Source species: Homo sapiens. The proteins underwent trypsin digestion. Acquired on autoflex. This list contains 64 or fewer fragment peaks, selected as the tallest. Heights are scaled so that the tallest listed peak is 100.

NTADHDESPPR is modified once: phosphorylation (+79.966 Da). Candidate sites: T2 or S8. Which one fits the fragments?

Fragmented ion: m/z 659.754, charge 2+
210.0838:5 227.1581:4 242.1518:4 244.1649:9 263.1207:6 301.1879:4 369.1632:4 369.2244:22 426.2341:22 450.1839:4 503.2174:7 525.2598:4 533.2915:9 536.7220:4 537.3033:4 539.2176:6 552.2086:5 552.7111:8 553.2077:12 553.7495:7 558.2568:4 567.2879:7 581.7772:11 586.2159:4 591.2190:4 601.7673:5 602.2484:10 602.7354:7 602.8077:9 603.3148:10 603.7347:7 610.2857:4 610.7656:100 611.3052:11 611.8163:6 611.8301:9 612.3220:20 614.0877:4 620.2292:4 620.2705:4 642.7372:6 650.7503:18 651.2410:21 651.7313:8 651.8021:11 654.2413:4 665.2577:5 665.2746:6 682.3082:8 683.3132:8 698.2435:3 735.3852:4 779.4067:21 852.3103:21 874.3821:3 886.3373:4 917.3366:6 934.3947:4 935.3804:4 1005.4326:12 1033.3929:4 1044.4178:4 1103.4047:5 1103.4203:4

A fit to b5 at 539.2176, y5 at 665.2577 and y7 at 917.3366 is obtained with S8 and not with T2. Site assignment: S8 (NTADHDES[+79.9663]PPR).

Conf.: 99%
Explained peaks:
369.2244,y3
665.2577,y5
917.3366,y7
1103.4203,y9
552.2086,y9(2+)
602.7354,y10(2+)
539.2176,b5
654.2413,b6
567.2879,y5-H3PO4
682.3082,y6-H3PO4
934.3947,y8-H3PO4
1005.4326,y9-H3PO4
503.2174,y9-H3PO4(2+)
553.7495,y10-H3PO4(2+)
852.3103,b8-H3PO4
610.7656,p-H3PO4(2+)
650.7503,p-H2O(2+)
651.2410,p-NH3(2+)